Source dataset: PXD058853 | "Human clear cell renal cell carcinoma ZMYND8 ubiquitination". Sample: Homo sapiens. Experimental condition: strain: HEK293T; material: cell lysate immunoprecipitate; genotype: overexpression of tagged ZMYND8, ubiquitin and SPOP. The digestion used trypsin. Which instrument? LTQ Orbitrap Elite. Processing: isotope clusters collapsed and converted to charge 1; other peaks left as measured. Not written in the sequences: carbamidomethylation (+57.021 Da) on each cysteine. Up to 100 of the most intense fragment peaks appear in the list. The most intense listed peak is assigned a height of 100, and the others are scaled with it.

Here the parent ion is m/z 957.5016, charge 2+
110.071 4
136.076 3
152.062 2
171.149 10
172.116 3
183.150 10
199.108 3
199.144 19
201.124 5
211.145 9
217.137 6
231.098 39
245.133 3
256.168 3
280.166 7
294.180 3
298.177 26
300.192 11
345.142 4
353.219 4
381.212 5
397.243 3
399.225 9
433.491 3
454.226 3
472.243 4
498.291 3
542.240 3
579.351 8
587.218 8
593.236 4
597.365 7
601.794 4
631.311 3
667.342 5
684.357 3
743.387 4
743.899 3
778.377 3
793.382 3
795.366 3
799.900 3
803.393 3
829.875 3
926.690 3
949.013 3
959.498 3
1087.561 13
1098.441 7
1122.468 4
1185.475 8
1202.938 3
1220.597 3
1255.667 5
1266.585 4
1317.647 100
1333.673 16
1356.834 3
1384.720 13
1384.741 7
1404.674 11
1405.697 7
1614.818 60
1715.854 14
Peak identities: 231.098 = y2, 345.142 = y3, 795.366 = y7, 1220.597 = y11, 1317.647 = y12, 1404.674 = y13, 1614.818 = y15, 1715.854 = y16, 199.144 = b2, 300.192 = b3, 397.243 = b4, 597.365 = b6, 601.794 = y11-H2O²⁺, 579.351 = b6-H2O, 171.149 = a2, 183.150 = internal PL-CO, 199.108 = internal TP, 201.124 = internal VT, 211.145 = internal PL, 280.166 = internal VTP-H2O, 298.177 = internal VTP, 399.225 = internal TPLS, 110.071 = imm(H)
Proposed sequence: VVTPLSPPTNLHLEANPD
Match confidence: confident, 99%
Also possible: -
PTMs: none
Precursor mass error: -0.4 ppm
Cleavages seen: 9 of 17
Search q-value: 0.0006
From protein: Fibronectin (FN1, P02751)
Position in protein: 1170-1187
Neutral mass: 1912.989 Da
Residues the ladder does not order: P8-L11, H12-A15, P17-D18